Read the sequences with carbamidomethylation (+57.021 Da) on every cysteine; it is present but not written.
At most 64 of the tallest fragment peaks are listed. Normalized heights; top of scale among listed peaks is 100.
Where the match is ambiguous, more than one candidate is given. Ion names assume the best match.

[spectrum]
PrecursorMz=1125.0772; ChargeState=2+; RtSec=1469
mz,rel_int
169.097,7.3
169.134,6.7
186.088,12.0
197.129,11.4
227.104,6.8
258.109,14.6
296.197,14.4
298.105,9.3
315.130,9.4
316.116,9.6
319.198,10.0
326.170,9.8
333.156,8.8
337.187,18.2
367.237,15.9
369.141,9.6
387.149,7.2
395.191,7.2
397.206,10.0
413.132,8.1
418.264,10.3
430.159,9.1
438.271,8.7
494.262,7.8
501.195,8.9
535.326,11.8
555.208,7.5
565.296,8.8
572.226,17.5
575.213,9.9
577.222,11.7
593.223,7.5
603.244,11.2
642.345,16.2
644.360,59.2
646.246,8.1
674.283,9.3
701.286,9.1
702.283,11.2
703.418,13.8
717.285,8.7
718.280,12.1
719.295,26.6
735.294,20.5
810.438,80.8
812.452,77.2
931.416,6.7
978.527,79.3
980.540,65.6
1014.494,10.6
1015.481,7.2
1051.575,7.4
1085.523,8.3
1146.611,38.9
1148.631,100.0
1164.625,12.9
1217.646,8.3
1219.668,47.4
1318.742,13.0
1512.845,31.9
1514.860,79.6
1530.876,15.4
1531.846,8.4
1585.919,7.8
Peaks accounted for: nothing assigned
Sequences that fit: not identified
Observed mass: 2248.140 Da

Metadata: Protein digestion was performed with trypsin. Spectra were acquired by HCD fragmentation; the instrument was Orbitrap Exploris 240.